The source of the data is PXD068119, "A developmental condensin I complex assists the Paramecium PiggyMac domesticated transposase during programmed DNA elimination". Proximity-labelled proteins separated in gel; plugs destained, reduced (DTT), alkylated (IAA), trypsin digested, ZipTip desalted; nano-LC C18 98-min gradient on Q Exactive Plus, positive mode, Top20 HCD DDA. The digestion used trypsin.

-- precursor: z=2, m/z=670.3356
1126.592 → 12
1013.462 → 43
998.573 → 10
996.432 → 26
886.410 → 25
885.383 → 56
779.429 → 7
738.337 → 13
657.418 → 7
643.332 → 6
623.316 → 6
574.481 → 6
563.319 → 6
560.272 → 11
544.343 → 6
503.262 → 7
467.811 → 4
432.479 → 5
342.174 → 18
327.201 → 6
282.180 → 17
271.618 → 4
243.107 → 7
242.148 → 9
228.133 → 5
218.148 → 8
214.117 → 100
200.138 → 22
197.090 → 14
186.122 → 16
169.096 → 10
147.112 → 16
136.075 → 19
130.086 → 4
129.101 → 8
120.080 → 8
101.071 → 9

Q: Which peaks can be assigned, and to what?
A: 214.117 -> b2; 1013.462 -> y8; 996.432 -> y8-NH3; 200.138 -> y2-H2O; 136.075 -> imm(Y); 147.112 -> y1; 186.122 -> a2; 197.090 -> b2-NH3; 738.337 -> y6; 101.071 -> imm(Q); 242.148 -> int(IQ); 129.101 -> y1-H2O; 120.080 -> imm(F); 218.148 -> y2; 243.107 -> int(QN); 503.262 -> int(NIQF); 623.316 -> y5; 327.201 -> b3; 228.133 -> int(NI); 130.086 -> y1-NH3

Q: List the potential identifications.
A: VNIQFDQNYAK
Probability correct: 99%
Lower-ranked matches: none in contention

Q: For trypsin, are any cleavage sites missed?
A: Missed sites: 0.

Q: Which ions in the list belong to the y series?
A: y1, y2, y5, y6 and y8.

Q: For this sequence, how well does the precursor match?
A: The calculated m/z is 670.3357, so the error is -0.1 ppm.

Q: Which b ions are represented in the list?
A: b2 and b3.